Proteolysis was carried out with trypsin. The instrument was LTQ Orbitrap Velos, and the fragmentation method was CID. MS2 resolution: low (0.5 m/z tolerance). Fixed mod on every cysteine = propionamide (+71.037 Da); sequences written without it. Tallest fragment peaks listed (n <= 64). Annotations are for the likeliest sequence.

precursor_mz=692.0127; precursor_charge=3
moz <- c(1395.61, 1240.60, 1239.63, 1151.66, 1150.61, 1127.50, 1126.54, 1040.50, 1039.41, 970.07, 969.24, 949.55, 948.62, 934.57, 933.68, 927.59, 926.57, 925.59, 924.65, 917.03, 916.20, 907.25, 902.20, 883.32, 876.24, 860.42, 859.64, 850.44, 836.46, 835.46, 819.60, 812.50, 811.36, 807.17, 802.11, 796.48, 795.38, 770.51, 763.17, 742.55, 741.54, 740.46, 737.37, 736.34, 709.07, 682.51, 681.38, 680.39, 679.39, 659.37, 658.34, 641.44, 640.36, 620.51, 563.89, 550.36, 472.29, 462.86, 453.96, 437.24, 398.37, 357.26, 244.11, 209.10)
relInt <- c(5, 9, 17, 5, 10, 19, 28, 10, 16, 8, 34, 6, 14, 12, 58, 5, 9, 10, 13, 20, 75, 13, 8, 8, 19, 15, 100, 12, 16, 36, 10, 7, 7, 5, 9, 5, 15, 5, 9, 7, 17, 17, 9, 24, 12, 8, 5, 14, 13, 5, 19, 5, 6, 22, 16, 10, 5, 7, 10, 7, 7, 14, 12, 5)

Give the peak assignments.
859.64: b15++, 916.20: b16++, 933.68: y16++, 835.46: b8, 969.24: y17++, 1126.54: y9, 736.34: b7, 620.51: y10++, 658.34: y5, 876.24: y15++, 1127.50: y9 M+1, 1239.63: y10, 836.46: b8 M+1, 563.89: y9++, 1039.41: y8, 795.38: y6, 948.62: b9, 357.26: y3, 679.39: b6, 924.65: y16-H2O++ or y7, 709.07: b13++, 850.44: b15-H2O++, 244.11: y2, 819.60: y14++, 1040.50: y8 M+1, 550.36: b5, 1150.61: b11, 1240.60: y10 M+1, 763.17: y13++, 802.11: b14++, 737.37: b7 M+1, 437.24: b4, 462.86: y7++, 398.37: y6++, 949.55: b9 M+1, 796.48: y6 M+1, 1151.66: b11 M+1, 472.29: y4, 1395.61: y12, 659.37: y5 M+1, 209.10: b2

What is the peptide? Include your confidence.
HADLLEGVISDEHWDLPK, firm, 99%

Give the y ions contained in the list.
y2, y3, y4, y5, y6, y7, y8, y9, y10, y12, y13, y14, y15, y16 and y17.

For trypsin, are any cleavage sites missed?
No missed cleavages.

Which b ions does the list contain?
b2, b4, b5, b6, b7, b8, b9, b11, b13, b14, b15 and b16.

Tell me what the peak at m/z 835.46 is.
The peak at m/z 835.46 comes from b8, that is, the first 8 residues (HADLLEGV), charge 1+.